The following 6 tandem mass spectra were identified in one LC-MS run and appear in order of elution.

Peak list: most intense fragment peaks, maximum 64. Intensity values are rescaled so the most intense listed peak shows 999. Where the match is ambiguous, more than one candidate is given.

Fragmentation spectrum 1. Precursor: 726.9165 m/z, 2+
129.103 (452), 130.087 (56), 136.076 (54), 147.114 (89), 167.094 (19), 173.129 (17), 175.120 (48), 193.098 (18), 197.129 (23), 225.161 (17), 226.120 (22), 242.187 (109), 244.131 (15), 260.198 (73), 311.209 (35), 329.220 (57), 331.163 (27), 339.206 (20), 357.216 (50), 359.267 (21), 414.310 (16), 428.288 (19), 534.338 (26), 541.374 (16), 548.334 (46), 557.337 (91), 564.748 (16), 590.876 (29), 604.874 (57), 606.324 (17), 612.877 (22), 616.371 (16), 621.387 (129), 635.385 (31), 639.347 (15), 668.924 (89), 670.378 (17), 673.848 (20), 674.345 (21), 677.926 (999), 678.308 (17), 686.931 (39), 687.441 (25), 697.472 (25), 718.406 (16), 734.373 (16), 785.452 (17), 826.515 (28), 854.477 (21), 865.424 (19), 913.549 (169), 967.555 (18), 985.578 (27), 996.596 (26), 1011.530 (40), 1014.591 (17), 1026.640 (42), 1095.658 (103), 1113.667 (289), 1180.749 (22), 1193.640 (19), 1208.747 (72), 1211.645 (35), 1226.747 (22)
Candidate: LKSISERLS[Phospho]VLK
Estimated confidence: very strong, 98%
Close rivals: none found
Ions assigned:
y1-H2O: 129.103
y1-NH3: 130.087
y1: 147.114
b2-NH3: 225.161
b2: 242.187
y2: 260.198
b3-H2O: 311.209
b3: 329.220
y3: 359.267
y4-H3PO4: 428.288
y5-H3PO4: 541.374
b10-H3PO4 2+: 548.334
y10-H3PO4 2+: 557.337
b11-H3PO4 2+: 604.874
y10 2+: 606.324
y11-H3PO4 2+: 621.387
y5: 639.347
y11 2+: 670.378
precursor-H3PO4 2+: 677.926
y6-H3PO4: 697.472
precursor-NH3 2+: 718.406
y7-H3PO4: 826.515
y8-H3PO4: 913.549
b9-H3PO4: 996.596
y8: 1011.530
y9-H3PO4: 1026.640
b10-H3PO4: 1095.658
y10-H3PO4: 1113.667
b10: 1193.640
b11-H3PO4: 1208.747
y10: 1211.645

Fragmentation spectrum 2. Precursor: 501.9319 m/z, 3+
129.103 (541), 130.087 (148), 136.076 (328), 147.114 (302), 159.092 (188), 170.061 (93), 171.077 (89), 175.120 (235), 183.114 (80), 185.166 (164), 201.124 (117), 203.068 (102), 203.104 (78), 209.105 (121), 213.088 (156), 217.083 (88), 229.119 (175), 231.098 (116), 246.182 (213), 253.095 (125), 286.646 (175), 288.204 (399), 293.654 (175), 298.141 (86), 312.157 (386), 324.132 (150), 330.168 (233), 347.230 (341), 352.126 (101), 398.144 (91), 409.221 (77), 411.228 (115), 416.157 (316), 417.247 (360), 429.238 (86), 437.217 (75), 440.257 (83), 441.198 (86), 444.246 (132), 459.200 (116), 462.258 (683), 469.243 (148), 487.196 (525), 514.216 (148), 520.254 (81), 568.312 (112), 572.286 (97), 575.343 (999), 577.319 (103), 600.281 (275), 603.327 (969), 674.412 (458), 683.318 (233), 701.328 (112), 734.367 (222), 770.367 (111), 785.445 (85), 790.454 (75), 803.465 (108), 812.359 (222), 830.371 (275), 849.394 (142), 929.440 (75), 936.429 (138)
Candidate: YN[Deamidated]HAITEVIN[Deamidated]TVK
Estimated confidence: strong, 95%
Close rivals: none found
Ions assigned:
y1-H2O: 129.103
y1-NH3: 130.087
imm(Y): 136.076
y1: 147.114
internal TV-H2O: 183.114
internal TV: 201.124
internal TE-CO: 203.104
internal HA: 209.105
internal TE-H2O: 213.088
internal N[Deamidated]T: 217.083
internal EV: 229.119
internal TE: 231.098
y2: 246.182
internal N[Deamidated]H: 253.095
internal TEV-H2O: 312.157
internal N[Deamidated]HA: 324.132
internal TEV: 330.168
y3: 347.230
b3-H2O: 398.144
b3: 416.157
internal VIN[Deamidated]T: 429.238
internal N[Deamidated]HAI: 437.217
y4-H2O: 444.246
a4: 459.200
y4: 462.258
b4: 487.196
a5: 572.286
y5: 575.343
b5: 600.281
y6: 674.412
b6-H2O: 683.318
b6: 701.328
y7-H2O: 785.445
b7-H2O: 812.359
b7: 830.371
b8: 929.440

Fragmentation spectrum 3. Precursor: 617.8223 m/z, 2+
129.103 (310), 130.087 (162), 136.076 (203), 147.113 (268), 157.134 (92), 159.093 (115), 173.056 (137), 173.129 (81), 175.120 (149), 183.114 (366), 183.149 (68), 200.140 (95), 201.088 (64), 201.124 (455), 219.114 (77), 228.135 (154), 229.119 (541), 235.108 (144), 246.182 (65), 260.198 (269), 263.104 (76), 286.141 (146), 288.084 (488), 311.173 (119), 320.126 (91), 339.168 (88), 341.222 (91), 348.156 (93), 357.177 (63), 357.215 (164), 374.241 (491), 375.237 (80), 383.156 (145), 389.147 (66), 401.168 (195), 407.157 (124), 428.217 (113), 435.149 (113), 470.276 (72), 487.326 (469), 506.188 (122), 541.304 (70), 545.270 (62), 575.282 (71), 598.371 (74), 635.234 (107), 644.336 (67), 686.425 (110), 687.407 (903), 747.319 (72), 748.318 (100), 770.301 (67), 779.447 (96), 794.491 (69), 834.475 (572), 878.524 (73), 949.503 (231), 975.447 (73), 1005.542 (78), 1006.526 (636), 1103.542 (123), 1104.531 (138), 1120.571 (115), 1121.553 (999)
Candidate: LN[Deamidated]GDFAQ[Deamidated]LNLK
Estimated confidence: very strong, 98%
Close rivals: none found
Ions assigned:
y1-H2O: 129.103
y1-NH3: 130.087
y1: 147.113
internal N[Deamidated]G: 173.056
internal LN-CO: 200.140
internal AQ[Deamidated]: 201.088
a2: 201.124
internal FA: 219.114
internal LN: 228.135
b2: 229.119
internal DF-CO: 235.108
y2: 260.198
internal DF: 263.104
b3: 286.141
internal N[Deamidated]GD: 288.084
internal GDF: 320.126
internal LNL: 341.222
internal FAQ[Deamidated]: 348.156
internal Q[Deamidated]LN: 357.177
y3-NH3: 357.215
y3: 374.241
b4-H2O: 383.156
b4: 401.168
internal AQ[Deamidated]LN: 428.217
y4: 487.326
y6: 687.407
b7: 748.318
y7: 834.475
y8: 949.503
b9: 975.447
y9: 1006.526
y10-H2O: 1103.542
y10-NH3: 1104.531
y10: 1121.553

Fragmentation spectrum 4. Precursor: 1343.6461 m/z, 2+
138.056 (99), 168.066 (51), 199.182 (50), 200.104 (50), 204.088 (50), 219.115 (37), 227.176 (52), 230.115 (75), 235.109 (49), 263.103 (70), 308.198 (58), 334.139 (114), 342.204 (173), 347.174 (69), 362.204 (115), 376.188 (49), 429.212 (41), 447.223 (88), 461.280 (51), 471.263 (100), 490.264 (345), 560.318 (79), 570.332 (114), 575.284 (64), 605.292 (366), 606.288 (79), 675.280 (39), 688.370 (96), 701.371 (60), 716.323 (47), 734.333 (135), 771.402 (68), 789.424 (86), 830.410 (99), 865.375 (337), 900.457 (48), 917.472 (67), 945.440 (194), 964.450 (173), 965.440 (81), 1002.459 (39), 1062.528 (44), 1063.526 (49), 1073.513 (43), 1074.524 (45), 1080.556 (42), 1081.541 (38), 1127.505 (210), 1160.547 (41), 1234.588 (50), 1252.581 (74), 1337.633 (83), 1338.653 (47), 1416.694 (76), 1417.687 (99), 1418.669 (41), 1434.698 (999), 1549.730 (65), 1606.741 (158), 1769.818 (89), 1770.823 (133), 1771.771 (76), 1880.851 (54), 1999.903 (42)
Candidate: LLN[Deamidated]FAQTQYGDPPIYVMEN[Deamidated]GASQK
Estimated confidence: very strong, 98%
Close rivals: none found
Ions assigned:
a2: 199.182
internal AQ: 200.104
internal FA: 219.115
b2: 227.176
internal QT: 230.115
internal N[Deamidated]F-CO: 235.109
internal N[Deamidated]F: 263.103
internal PPI: 308.198
internal N[Deamidated]FA: 334.139
b3: 342.204
internal FAQ: 347.174
y3: 362.204
internal LN[Deamidated]F: 376.188
internal AQTQ: 429.212
internal LN[Deamidated]FA: 447.223
b4-H2O: 471.263
y5: 490.264
b5: 560.318
internal PPIYV: 570.332
y6: 605.292
b6: 688.370
internal PPIYVM: 701.371
y7-H2O: 716.323
y7: 734.333
b7-H2O: 771.402
b7: 789.424
y8: 865.375
b8-NH3: 900.457
b8: 917.472
y9: 964.450
b9-H2O: 1062.528
b9-NH3: 1063.526
b9: 1080.556
y10: 1127.505
b11-H2O: 1234.588
b11: 1252.581
y12: 1337.633
y13-H2O: 1416.694
y13-NH3: 1417.687
y13: 1434.698
y14: 1549.730
y15: 1606.741
y16: 1769.818
y16 iso1: 1770.823
y17-NH3: 1880.851

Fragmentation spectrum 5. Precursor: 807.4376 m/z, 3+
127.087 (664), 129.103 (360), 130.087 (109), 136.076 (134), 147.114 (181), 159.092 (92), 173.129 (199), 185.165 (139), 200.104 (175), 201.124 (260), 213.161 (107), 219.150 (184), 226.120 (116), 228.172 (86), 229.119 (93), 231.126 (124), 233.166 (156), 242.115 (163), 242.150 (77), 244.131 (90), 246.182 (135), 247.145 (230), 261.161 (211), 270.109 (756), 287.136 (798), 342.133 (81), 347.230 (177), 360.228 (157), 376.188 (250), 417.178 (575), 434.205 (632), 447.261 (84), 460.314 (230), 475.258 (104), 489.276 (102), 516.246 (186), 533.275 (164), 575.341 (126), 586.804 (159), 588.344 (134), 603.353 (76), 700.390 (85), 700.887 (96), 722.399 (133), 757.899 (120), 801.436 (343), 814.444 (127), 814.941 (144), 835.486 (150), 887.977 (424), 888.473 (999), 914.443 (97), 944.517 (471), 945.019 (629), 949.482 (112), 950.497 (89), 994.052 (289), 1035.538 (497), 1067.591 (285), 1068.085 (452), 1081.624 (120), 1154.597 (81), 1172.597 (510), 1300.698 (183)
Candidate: DK[Carbamyl]FVIFLDVKHFSPEDLTVK
Estimated confidence: strong, 85%
Close rivals: none found
Ions assigned:
y1-H2O: 129.103
y1-NH3: 130.087
y1: 147.114
internal TV-CO: 173.129
internal VI-CO: 185.165
internal TV: 201.124
internal VI: 213.161
internal FV-CO: 219.150
y2-H2O: 228.172
internal LD: 229.119
internal IF-CO: 233.166
y2: 246.182
internal FV: 247.145
internal IF: 261.161
b2-NH3: 270.109
b2: 287.136
internal PED: 342.133
y3: 347.230
internal FVI: 360.228
internal FLD: 376.188
b3-NH3: 417.178
b3: 434.205
y4: 460.314
internal FLDV: 475.258
internal IFLD: 489.276
b4-NH3: 516.246
b4: 533.275
y5: 575.341
y10 2+: 586.804
y12 2+: 700.390
y12 2+ iso1: 700.887
y13 2+: 757.899
y7: 801.436
y14 2+: 814.444
y14 2+ iso1: 814.941
y15 2+: 887.977
y8: 888.473
y16 2+: 944.517
y16 2+ iso1: 945.019
y17 2+: 994.052
y9: 1035.538
y18 2+: 1067.591
y18 2+ iso1: 1068.085
y10-H2O: 1154.597
y10: 1172.597
y11: 1300.698

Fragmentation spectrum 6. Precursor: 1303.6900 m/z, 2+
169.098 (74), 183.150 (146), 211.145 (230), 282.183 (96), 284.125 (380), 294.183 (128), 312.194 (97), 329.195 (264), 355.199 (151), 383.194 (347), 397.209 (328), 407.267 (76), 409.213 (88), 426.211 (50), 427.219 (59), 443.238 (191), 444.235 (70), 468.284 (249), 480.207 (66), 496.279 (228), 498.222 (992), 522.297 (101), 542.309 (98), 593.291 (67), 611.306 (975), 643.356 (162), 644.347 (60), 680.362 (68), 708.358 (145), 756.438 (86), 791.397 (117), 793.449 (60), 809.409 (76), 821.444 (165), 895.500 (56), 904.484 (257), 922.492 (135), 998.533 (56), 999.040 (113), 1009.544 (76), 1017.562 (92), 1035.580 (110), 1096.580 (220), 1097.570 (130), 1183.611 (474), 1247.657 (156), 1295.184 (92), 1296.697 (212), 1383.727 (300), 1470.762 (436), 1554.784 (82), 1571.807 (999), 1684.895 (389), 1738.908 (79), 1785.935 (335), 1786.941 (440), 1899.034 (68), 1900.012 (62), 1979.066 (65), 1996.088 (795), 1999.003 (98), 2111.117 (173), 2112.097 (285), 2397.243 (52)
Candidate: IPADVDPLTITSSLSSD[Dehydrated]GVLTVNGPR
Estimated confidence: strong, 90%
Close rivals: none found
Ions assigned:
internal PA: 169.098
a2: 183.150
b2: 211.145
b3: 282.183
internal PAD: 284.125
internal PLT-H2O: 294.183
internal PLT: 312.194
y3: 329.195
internal PADV: 383.194
b4: 397.209
y4-NH3: 426.211
internal DPLT: 427.219
y4: 443.238
a5: 468.284
b5: 496.279
internal PADVD: 498.222
y5: 542.309
b6-H2O: 593.291
b6: 611.306
y6: 643.356
a7: 680.362
b7: 708.358
y7: 756.438
a8: 793.449
b8: 821.444
y9-NH3: 895.500
b9-H2O: 904.484
b9: 922.492
y10: 1009.544
b10-H2O: 1017.562
b10: 1035.580
y11: 1096.580
y12: 1183.611
precursor-NH3 2+: 1295.184
y13: 1296.697
y14: 1383.727
y15: 1470.762
y16-NH3: 1554.784
y16: 1571.807
y17: 1684.895
y18: 1785.935
y18 iso1: 1786.941
y19: 1899.034
y20-NH3: 1979.066
y20: 1996.088
y21: 2111.117

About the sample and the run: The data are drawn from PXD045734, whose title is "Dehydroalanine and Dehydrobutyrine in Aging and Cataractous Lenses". The sample material stems from Homo sapiens. The study quantifies dehydroalanine and dehydrobutyrine modifications on human lens proteins as a function of donor age and age-related nuclear cataract. Lenses from donors of different age groups, with or without cataract, were dissected into regions and fractionated by solubility before label-free proteomics. The sample: material: lens fiber cells; extract: urea-insoluble fraction; lens region: inner nucleus. Protease for the digest: trypsin. The instrument in this experiment was Q Exactive; ions were fragmented by HCD.